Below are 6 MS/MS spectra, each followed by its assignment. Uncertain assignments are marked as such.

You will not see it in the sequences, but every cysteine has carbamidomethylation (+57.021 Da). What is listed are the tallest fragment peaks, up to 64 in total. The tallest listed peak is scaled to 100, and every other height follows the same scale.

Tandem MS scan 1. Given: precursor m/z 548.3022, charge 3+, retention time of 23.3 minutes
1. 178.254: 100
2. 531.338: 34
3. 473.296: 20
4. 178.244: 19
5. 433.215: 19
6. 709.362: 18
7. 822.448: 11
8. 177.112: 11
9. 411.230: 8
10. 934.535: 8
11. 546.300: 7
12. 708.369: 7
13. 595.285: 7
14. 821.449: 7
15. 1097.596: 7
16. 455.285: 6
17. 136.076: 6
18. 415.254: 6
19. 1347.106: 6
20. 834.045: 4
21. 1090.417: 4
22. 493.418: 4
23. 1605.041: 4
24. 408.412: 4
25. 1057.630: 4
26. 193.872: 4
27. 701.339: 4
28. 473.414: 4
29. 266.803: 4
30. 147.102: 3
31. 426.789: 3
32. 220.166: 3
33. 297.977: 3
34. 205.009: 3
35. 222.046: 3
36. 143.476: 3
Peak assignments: 136.076 is Y immonium, 433.215 is y4, 546.300 is y5, 595.285 is b6, 708.369 is b7, 709.362 is y6, 821.449 is b8, 822.448 is y7, 934.535 is b9, 1097.596 is b10
Assignment: PGQSPQLLIYLGSNR
Conf.: 90%
Bonds covered: 6 of 14
Protein match: Immunoglobulin kappa variable 2D-28 (IGKV2D-28, P01615)
Location: 65-79

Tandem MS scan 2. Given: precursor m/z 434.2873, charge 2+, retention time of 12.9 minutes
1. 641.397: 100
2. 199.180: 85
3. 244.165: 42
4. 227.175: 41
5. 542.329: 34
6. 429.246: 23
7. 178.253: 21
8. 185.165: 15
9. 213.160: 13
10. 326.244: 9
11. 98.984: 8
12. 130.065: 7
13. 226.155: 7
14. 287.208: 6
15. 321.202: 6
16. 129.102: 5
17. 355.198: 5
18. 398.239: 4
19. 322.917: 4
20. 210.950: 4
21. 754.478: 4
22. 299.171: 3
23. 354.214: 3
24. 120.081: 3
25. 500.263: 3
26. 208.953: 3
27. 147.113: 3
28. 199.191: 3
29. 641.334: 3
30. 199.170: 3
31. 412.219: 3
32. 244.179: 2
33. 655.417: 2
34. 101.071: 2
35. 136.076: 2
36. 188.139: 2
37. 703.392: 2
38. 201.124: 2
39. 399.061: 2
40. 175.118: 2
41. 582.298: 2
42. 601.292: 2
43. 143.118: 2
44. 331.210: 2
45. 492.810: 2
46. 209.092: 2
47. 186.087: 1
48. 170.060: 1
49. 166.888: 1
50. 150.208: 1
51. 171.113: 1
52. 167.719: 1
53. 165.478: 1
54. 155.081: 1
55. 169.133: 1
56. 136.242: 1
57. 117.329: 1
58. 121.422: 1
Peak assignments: nothing assigned
Assignment: unassigned

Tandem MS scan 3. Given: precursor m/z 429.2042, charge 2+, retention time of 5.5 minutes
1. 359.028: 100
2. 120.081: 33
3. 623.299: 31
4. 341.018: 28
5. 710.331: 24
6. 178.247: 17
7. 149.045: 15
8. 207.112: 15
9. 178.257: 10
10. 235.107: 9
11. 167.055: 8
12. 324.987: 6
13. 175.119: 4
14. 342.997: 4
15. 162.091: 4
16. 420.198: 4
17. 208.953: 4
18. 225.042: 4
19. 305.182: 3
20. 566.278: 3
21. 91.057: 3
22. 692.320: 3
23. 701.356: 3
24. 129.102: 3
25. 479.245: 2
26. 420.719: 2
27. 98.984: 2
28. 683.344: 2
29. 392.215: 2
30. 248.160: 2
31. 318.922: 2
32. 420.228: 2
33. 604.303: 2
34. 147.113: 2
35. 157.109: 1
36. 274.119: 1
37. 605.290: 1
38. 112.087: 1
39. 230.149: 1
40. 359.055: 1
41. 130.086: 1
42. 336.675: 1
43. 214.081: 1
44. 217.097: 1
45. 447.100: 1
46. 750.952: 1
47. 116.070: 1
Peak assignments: 120.081 is F immonium, 207.112 is a2, 217.097 is b2-H2O, 235.107 is b2, 274.119 is b3-H2O, 420.198 is precursor-H2O(2+), 479.245 is y5, 566.278 is y6, 605.290 is y7-H2O, 623.299 is y7, 692.320 is y8-H2O, 710.331 is y8
Assignment: FSGSKSGTS
Conf.: 98%
Bonds covered: 4 of 8
Specificity: one end was not made by the enzyme

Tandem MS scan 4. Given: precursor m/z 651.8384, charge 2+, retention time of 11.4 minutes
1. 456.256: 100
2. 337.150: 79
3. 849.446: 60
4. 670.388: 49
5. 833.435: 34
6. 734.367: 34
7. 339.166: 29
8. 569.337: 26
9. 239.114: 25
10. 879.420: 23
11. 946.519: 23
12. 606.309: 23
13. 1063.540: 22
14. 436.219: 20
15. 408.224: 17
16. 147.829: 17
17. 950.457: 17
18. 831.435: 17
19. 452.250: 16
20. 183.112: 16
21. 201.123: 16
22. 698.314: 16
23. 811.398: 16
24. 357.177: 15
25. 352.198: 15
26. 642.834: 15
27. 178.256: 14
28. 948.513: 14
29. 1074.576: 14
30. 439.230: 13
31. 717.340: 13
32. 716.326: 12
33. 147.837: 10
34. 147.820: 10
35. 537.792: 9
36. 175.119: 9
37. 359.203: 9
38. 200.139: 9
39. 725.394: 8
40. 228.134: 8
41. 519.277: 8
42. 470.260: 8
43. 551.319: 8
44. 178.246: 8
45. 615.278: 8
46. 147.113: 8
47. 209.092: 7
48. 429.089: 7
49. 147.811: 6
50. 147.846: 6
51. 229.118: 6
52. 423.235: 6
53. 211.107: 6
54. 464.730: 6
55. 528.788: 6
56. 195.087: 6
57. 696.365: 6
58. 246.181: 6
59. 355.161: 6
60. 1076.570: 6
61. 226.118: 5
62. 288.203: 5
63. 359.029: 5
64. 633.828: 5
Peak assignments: nothing assigned
Assignment: unidentified

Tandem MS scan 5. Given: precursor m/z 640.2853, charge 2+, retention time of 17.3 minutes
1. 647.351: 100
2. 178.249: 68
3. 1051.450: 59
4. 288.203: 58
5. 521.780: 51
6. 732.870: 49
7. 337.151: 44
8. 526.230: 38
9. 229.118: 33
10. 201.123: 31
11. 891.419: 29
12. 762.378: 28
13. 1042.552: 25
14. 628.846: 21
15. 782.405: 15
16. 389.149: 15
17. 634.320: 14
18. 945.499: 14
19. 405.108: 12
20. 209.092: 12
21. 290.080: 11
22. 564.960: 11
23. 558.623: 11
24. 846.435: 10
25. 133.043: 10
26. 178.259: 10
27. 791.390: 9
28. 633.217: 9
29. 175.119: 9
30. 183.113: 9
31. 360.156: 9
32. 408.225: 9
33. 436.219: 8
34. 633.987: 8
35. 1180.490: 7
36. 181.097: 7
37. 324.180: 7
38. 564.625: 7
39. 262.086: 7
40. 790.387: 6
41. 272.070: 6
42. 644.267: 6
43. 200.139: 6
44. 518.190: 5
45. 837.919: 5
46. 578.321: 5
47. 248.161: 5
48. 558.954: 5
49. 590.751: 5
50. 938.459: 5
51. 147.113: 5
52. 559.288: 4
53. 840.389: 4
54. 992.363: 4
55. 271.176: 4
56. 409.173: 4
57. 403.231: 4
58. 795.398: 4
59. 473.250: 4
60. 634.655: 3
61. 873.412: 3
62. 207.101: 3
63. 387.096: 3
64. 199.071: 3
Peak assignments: 133.043 is C(cam) immonium, 175.119 is y1, 201.123 is a2, 229.118 is b2, 262.086 is internal EC-CO, 271.176 is y2-NH3, 272.070 is internal EC-H2O, 288.203 is y2, 290.080 is internal EC, 324.180 is y5(2+), 360.156 is internal DPF, 387.096 is internal CED-H2O, 389.149 is b3, 403.231 is y3, 405.108 is internal CED, 518.190 is b4, 526.230 is y8(2+), 590.751 is y9(2+), 633.217 is b5, 647.351 is y5, 762.378 is y6, 873.412 is y7-H2O, 891.419 is y7, 992.363 is b8, 1051.450 is y8, 1180.490 is y9
Assignment: VECEDPFDLR
Conf.: 99%
Bonds covered: 8 of 9
Protein match: CD5 antigen-like (CD5L, O43866)
Location: 236-245
Specificity: one end was not made by the enzyme

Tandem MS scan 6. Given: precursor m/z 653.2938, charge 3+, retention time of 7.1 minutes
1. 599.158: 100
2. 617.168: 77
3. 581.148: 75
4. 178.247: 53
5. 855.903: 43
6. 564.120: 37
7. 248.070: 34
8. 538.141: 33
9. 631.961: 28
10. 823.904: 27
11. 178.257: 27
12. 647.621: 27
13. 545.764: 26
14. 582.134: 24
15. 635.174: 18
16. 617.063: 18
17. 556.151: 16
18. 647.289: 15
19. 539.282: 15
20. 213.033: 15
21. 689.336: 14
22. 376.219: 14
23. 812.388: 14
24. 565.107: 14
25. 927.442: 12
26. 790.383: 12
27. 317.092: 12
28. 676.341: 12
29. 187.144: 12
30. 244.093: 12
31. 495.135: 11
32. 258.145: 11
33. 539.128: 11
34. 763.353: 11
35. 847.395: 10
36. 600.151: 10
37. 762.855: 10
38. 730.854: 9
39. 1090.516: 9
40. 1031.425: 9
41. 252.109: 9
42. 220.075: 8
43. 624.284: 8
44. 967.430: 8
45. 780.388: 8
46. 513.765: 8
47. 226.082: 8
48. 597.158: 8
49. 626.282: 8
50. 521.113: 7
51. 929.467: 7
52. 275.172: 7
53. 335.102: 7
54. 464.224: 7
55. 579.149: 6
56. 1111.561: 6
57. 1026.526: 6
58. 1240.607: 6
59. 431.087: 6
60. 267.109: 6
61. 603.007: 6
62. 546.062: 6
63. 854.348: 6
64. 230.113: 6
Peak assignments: 220.075 is a2, 248.070 is b2, 258.145 is y2-NH3, 275.172 is y2, 317.092 is b3-H2O, 335.102 is b3, 376.219 is y3, 464.224 is y7(2+), 539.282 is y4, 624.284 is y15(3+), 631.961 is precursor-CH4SO(3+), 647.289 is precursor-H2O(3+), 647.621 is precursor-NH3(3+), 676.341 is y5, 689.336 is y11(2+), 730.854 is y12-CH4SO(2+), 762.855 is y12(2+), 763.353 is y12(2+)+i, 780.388 is y13-CH4SO(2+), 790.383 is y6, 812.388 is y13(2+), 823.904 is y14-CH4SO(2+), 847.395 is y14-NH3(2+), 854.348 is b8-CH4SO, 855.903 is y14(2+), 927.442 is y7, 967.430 is b9-CH4SO, 1031.425 is b9, 1111.561 is y9, 1240.607 is y10
Assignment: SCSVM[+15.9949]HEALHNHYTQK
Conf.: 99%
Bonds covered: 13 of 15
Specificity: one end was not made by the enzyme

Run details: Origin (species): Homo sapiens. The peptides result from digestion with trypsin. Fragmentation: HCD; instrument: Orbitrap Fusion Lumos.